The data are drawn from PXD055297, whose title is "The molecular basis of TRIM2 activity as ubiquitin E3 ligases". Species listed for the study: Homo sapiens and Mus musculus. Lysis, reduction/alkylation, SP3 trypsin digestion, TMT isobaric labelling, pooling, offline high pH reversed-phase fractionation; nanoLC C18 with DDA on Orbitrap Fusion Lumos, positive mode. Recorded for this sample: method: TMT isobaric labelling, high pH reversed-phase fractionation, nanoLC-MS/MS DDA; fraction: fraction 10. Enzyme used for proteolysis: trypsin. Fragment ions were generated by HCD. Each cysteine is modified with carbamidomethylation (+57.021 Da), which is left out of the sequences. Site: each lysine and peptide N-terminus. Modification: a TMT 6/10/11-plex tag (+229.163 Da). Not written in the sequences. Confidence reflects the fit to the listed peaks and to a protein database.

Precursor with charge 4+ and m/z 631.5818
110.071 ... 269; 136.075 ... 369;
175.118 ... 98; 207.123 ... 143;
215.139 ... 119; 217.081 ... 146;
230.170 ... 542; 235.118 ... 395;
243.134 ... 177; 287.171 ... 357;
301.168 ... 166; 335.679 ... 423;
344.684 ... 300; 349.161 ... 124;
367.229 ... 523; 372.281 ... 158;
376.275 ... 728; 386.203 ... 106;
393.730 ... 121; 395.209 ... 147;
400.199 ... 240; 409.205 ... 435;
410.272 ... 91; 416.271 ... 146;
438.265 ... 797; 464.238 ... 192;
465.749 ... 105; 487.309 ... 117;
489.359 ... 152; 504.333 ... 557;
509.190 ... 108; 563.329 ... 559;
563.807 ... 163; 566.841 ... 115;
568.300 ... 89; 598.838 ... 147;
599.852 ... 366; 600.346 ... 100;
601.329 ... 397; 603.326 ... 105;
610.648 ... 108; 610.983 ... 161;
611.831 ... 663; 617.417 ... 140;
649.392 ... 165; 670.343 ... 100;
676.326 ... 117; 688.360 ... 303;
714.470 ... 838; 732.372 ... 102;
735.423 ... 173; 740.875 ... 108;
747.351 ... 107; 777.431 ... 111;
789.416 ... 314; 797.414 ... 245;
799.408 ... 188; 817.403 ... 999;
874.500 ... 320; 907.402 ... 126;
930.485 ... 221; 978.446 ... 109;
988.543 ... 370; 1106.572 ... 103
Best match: HAYSEILEEPHNCPLQK (high)
PTMs: only the fixed ones; Elemental formula: C106[13C]8H177N27[15N]2O33S; Matched intensity: 69%; Backbone bonds with an ion: 14 of 16; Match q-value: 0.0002; Protein: CST complex subunit CTC1 (Ctc1, Q5SUQ9); Precursor neutral mass: 2522.298 Da; Stretches of unproven order: P10-H11
Fragment matches:
| m/z | ion |
|---|---|
| 110.071 | Imm-H |
| 136.075 | Imm-Y |
| 207.123 | int PH-CO |
| 215.139 | int EI-CO |
| 217.081 | int SE |
| 230.170 | cleaved tag |
| 235.118 | int PH |
| 243.134 | int EI |
| 301.168 | b3^2+ |
| 335.679 | b4-H2O^2+ |
| 344.684 | b4^2+ |
| 349.161 | int PHN |
| 367.229 | b1 |
| 376.275 | y1 |
| 400.199 | b5-H2O^2+ |
| 409.205 | b5^2+ |
| 410.272 | a2 |
| 438.265 | b2 |
| 465.749 | b6^2+ |
| 487.309 | y2-NH3 |
| 504.333 | y2 |
| 509.190 | int PHNC |
| 601.329 | b3 |
| 611.831 | y8^2+ |
| 617.417 | y3 |
| 688.360 | b4 |
| 714.470 | y4 |
| 740.875 | y10^2+ |
| 797.414 | y11^2+ |
| 817.403 | b5 |
| 874.500 | y5 |
| 930.485 | b6 |
| 988.543 | y6 |